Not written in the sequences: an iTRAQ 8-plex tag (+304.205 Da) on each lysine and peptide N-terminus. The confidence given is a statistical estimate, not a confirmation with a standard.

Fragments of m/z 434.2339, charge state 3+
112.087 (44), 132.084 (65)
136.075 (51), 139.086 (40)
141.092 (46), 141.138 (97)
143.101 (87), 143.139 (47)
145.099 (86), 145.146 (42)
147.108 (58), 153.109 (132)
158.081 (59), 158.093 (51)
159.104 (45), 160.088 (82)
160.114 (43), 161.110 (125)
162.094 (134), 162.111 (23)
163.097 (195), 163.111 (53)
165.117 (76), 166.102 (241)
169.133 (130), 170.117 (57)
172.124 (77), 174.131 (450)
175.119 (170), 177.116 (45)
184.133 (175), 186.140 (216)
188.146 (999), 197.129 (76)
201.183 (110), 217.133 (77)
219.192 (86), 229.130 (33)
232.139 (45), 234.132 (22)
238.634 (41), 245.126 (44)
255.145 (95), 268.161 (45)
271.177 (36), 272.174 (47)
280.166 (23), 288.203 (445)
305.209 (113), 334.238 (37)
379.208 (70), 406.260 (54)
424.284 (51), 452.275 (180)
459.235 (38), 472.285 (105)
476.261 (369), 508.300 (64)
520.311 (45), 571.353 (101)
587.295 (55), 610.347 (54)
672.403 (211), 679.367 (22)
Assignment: FTGSQPFGR (confidence 99%)
Precursor error: -6.1 ppm | Intensity explained: 17% | Bonds covered: 6 of 8 | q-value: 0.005 | Observed mass: 1299.680 Da
Fragment matches:
112.087,Imm-R-NH3
158.093,y1-NH3+
175.119,y1+
232.139,y2+
238.634,y4++
379.208,y3+
424.284,a1+
452.275,b1+
459.235,y4-NH3+
476.261,y4+
587.295,y5-NH3+
610.347,b3+
679.367,b4-H2O+

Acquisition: The sample was sourced from Bos taurus. Conditions of this sample: material: serum; extract: abundant protein depletion (ProteoMiner), tryptic peptides. The proteins underwent trypsin digestion. Mass spectrometer: LTQ Orbitrap. Fragmentation method: HCD.